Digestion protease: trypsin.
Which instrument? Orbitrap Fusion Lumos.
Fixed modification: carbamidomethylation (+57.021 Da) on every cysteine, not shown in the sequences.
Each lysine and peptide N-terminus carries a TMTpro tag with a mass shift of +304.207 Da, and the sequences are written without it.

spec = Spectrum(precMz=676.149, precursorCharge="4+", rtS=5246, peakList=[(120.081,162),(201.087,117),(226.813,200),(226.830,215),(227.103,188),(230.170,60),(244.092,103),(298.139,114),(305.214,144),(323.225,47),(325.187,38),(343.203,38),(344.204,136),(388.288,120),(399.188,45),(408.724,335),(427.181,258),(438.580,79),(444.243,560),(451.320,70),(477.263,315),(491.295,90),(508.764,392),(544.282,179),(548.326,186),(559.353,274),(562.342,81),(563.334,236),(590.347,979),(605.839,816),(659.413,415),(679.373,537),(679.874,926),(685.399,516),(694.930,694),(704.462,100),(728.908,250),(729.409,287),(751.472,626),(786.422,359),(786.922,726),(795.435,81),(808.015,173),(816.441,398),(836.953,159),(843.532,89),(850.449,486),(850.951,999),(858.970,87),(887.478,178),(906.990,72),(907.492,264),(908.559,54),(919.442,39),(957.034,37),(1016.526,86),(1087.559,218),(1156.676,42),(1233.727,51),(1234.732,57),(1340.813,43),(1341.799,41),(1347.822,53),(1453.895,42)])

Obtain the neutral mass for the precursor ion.
Multiplying (m/z − 1.00728) by 4 gives a neutral mass of 2700.567 Da.

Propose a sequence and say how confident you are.
#1 GDIPEAEAILASIKPAGVVSR, firm

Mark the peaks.
298.139 = int PEA, 305.214 = tag ion, 325.187 = int PAGV, 343.203 = y7++, 427.181 = int PEAE, 477.263 = b2+, 559.353 = y8++, 590.347 = b3+, 659.413 = y10++, 685.399 = y7+, 694.930 = y11++, 704.462 = int ASIK, 751.472 = y12++, 808.015 = y13++, 816.441 = b5+, 843.532 = y14++, 887.478 = b6+, 1016.526 = b7+, 1087.559 = b8+

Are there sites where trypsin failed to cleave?
There are none.

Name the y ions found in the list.
y7, y8, y10, y11, y12, y13 and y14.

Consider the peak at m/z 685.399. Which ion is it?
The m/z 685.399 peak is y7+, meaning the last 7 residues (PAGVVSR), charge 1+.